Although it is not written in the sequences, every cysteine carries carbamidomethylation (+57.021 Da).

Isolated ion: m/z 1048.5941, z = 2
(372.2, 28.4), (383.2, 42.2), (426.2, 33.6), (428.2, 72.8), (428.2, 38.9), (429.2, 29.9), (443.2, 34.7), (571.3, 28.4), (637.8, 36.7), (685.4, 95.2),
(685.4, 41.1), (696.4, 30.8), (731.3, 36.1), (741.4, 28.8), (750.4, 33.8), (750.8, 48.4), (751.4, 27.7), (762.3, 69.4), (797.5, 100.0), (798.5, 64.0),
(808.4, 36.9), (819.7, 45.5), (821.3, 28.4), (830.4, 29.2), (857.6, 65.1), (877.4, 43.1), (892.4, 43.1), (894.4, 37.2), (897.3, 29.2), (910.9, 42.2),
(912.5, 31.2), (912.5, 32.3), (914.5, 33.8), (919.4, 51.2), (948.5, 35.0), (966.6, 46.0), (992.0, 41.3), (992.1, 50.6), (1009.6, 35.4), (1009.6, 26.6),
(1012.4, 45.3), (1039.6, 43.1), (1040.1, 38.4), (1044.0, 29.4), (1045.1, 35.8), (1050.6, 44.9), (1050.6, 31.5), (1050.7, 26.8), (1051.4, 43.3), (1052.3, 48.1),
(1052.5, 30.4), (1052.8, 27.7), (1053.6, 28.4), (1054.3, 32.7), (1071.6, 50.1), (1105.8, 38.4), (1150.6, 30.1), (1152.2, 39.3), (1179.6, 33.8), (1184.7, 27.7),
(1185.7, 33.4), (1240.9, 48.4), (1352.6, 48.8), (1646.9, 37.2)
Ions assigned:
m/z 428.2: y4
m/z 685.4: y7 +GTV
m/z 798.5: y8 +I
m/z 912.5: y10 +GG
m/z 992.1: y18^2
m/z 1071.6: b8
m/z 1184.7: b9 +I
m/z 1039.6: parent-H2O^2
Top hit: LPLQDVYK(gg)IGGIGTVPVGR (fairly high)
Calculated mass: 2095.1790 Da
Mass error: -2.5 ppm
Cleavages seen: 6 of 18
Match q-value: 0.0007
Stretches of unproven order: P2-K8, G13-V15, P16-R19

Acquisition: The sample was prepared from Euglena gracilis. Protease: trypsin. Low-resolution MS/MS; allow 0.5 m/z on fragment masses.